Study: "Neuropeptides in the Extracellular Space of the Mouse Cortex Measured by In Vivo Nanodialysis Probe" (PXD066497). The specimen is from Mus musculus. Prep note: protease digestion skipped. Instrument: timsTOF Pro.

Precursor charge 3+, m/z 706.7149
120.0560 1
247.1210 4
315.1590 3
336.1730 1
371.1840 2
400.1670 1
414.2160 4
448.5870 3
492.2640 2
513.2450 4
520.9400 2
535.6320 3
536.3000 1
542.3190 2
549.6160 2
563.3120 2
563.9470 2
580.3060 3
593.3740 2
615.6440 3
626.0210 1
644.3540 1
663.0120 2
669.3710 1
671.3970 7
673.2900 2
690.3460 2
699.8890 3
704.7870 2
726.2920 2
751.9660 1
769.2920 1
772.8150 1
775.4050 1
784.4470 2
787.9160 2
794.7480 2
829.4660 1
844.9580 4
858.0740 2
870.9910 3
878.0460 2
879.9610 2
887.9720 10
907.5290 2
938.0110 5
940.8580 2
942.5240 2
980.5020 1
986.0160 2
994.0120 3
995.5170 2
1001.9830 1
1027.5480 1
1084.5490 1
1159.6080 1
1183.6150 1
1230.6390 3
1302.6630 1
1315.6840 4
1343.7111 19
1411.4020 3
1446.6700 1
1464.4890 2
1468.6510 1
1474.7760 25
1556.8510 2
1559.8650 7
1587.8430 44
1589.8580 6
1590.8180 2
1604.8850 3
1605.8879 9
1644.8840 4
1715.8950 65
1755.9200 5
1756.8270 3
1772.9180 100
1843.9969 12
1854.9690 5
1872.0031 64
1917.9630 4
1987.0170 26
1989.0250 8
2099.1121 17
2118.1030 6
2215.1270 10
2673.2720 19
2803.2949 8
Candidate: AKDVKFGADARALMLQGVDL (confident)
Formula: C93H156N26O28S; Explained intensity: 64%; Backbone bonds with an ion: 11 of 19; Source protein: 60 kDa heat shock protein, mitochondrial (Hspd1, P63038); Organism: Mus musculus; Order not fixed by the main ion series: A1-D3, V4-K5, F6-R11
Peak assignments:
y2	247.1210
b3	315.1590
b5	542.3190
b11++	580.3060
y6	644.3540
y7	775.4050
b19++	994.0120
b11	1159.6080
b12	1230.6390
b13	1343.7111
b14	1474.7760
b15	1587.8430
b16	1715.8950
b17-NH3	1755.9200
b17	1772.9180
a18	1843.9969
b18-NH3	1854.9690
b18	1872.0031
b19	1987.0170
precursor	2118.1030